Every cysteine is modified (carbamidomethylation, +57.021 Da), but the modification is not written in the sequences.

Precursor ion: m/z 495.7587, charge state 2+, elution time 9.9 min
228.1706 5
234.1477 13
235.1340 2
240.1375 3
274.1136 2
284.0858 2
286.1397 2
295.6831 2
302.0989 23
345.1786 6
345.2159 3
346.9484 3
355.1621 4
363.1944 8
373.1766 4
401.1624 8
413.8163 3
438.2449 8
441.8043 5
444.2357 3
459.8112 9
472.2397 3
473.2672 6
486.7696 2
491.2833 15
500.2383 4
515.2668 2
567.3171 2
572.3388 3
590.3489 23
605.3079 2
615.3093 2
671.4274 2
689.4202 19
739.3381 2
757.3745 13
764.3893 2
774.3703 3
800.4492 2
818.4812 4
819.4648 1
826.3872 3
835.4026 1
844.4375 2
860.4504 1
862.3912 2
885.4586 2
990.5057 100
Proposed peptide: DGEVVKESK, very strong, 99%
Modified residues: none | Matched intensity: 79% | Bond coverage: 6 of 8 | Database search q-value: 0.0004 | Observed mass: 989.503 Da | Order taken from the database: G2-E3, S8-K9
Peak labels: 228.1706 VK internal | 234.1477 y2 | 284.0858 b3-H2O | 286.1397 GEV internal | 295.6831 y5(2+) | 302.0989 b3 | 345.1786 y3-H2O | 345.2159 y6(2+) | 363.1944 y3 | 401.1624 b4 | 438.2449 y8(2+) | 472.2397 a5 | 473.2672 y4-H2O | 491.2833 y4 | 500.2383 b5 | 572.3388 y5-H2O | 590.3489 y5 | 689.4202 y6 | 757.3745 b7 | 800.4492 y7-H2O | 826.3872 b8-H2O | 990.5057 parent

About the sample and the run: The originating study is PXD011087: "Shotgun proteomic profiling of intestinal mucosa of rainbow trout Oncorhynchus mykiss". Derived from Oncorhynchus mykiss. Experimental condition: material: posterior intestinal mucosa; treatment: mock exposure (sterile tryptic soya broth); time: 3 days post exposure; extract: FASP tryptic digest. Enzyme used for proteolysis: trypsin. Instrument: TripleTOF 5600.